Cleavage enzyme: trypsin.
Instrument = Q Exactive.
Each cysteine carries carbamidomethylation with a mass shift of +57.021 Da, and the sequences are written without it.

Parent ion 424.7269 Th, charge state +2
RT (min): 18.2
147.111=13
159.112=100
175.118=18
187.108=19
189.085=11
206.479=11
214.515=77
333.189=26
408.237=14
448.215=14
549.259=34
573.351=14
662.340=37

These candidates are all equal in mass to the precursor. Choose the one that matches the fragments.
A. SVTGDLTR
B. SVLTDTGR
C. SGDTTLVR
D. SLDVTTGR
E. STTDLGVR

B
b and y ions with a match: 3 for A, 6 for B, 1 for C, 2 for D and 2 for E.

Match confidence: 99%
Marked peaks:
  159.112 a2
  662.340 y6
  549.259 y5
  333.189 y3
  187.108 b2
  175.118 y1
  448.215 y4